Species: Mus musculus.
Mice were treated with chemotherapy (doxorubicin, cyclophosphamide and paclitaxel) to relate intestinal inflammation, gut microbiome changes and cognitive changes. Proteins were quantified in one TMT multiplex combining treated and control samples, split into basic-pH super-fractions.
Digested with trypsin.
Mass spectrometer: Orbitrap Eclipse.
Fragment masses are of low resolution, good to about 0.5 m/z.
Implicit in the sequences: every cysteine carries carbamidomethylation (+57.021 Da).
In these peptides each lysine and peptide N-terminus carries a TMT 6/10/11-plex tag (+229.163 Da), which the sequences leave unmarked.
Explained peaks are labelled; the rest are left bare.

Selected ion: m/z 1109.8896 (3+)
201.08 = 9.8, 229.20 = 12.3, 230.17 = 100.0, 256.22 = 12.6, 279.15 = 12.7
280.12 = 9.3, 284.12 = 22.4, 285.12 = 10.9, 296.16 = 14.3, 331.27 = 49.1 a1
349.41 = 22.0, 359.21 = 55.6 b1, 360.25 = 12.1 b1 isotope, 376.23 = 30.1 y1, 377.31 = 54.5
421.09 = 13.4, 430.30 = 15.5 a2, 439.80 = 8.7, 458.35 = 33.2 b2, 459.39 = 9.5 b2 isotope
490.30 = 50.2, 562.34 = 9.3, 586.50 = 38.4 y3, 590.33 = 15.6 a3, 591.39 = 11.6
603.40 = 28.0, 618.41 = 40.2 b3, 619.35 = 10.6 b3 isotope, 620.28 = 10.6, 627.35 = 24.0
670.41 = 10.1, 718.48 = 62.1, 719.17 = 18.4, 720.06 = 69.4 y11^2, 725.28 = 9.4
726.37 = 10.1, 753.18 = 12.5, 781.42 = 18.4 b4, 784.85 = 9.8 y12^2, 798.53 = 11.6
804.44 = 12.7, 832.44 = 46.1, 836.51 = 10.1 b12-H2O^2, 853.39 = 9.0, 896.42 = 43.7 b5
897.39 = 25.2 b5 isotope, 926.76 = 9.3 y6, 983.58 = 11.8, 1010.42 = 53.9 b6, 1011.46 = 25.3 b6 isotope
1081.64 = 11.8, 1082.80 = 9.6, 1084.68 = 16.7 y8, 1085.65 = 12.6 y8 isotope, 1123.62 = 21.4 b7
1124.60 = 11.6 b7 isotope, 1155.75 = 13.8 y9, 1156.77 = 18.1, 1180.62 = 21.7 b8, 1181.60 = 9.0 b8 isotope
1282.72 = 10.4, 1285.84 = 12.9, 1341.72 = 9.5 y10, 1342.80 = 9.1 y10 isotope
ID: EVCYDNLGCFSDAEPWAGTAIRPLK
Match probability: 0.99
Mods: only the fixed ones
Mass error: +0.0 ppm
Backbone bonds with an ion: 16 of 24
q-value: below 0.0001
From protein: Inactive pancreatic lipase-related protein 1 (Pnliprp1, Q5BKQ4)